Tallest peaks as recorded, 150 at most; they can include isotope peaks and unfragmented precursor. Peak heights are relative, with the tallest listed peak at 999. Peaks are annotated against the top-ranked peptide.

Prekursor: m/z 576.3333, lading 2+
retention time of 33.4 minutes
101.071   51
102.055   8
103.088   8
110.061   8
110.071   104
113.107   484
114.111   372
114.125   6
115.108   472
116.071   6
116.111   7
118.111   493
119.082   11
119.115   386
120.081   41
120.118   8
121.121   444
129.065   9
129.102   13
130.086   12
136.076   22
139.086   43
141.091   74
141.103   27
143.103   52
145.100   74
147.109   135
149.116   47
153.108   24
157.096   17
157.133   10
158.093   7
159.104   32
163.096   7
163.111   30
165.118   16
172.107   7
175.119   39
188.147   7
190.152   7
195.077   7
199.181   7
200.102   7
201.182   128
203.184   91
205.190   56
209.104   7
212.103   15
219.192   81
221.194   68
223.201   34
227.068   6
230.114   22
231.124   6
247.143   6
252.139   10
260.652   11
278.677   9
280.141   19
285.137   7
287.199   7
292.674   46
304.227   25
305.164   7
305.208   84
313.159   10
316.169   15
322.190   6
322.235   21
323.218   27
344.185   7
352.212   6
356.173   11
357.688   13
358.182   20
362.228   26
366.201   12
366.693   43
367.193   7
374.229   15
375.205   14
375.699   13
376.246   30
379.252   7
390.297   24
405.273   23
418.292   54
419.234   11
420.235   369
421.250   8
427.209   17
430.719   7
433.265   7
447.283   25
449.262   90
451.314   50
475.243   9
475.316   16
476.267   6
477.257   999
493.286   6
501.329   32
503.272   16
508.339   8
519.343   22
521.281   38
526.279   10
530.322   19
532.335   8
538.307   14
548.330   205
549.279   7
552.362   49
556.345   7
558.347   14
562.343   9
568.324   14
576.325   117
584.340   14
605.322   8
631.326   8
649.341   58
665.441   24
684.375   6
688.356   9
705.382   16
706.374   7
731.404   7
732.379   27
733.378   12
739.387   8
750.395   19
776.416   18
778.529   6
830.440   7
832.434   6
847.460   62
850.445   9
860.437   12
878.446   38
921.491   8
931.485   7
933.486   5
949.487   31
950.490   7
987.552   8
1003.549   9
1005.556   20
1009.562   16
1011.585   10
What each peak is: y1 = 175.119; y2 = 322.190; y3 = 421.250; y4 = 568.324; y5 = 705.382; y6 = 776.416; b1 = 376.246; b2 = 447.283; b3 = 584.340; b4 = 731.404; y1-NH3 = 158.093; y2-NH3 = 305.164; y5-NH3 = 688.356; a3 = 556.345; imm. H = 110.071; reporter ion = 113.107; reporter ion = 114.111; reporter ion = 115.108; reporter ion = 116.111; reporter ion = 118.111; reporter ion = 119.115; reporter ion = 120.118; reporter ion = 121.121
Peptide matches:
- [iTRAQ8plex]-AAHFVFR (0.85)
Modified residues: an iTRAQ 8-plex tag on the N-terminus; Molecular formula: C48[13C]7H82N15[15N]O11; Precursor mass error: -2.9 ppm; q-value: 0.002; Residues whose order the peaks leave open: none

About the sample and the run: The material is from Capra hircus. The sample: strain: Anhui white goat; material: ovary; itraq mix: prepubertal and pubertal ovaries. Proteolytic enzyme: trypsin. Instrument | Q Exactive HF.